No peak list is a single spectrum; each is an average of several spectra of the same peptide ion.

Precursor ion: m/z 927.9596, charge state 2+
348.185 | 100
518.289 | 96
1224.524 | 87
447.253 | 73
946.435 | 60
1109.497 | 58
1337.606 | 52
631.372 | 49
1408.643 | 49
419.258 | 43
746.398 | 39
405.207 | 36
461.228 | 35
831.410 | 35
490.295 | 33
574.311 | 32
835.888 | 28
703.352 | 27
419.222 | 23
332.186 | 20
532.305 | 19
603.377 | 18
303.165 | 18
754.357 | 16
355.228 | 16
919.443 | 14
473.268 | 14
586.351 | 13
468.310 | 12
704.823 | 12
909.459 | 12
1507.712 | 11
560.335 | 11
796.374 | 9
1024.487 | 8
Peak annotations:
- y3, 332.186
- y4, 461.228
- y5, 574.311
- y6, 703.352
- y7, 831.410
- y8, 946.435
- y9, 1109.497
- y10, 1224.524
- y11, 1337.606
- y12, 1408.643
- y12^2, 704.823
- y13, 1507.712
- y13^2, 754.357
- y14^2, 835.888
- b3, 348.185
- b4, 447.253
- b5, 518.289
- b6, 631.372
- b7, 746.398
- b8, 909.459
- b9, 1024.487
- a4, 419.258
- a5, 490.295
- a6, 603.377
- precursor-NH3^2, 919.443
- AYVA internal, 405.207
Suggested sequence: LAYVALDYDQELENAK
Match confidence: confident, 99%
Modified residues: none | Molecular formula: C83H127N19O29 | Monoisotopic mass: 1853.9047 Da | Explained intensity: 89% | Bond coverage: 12 of 15 | Stretches of unproven order: L1-A2, N14-K16

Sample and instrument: Organism(s): Zea mays. These are CID spectra.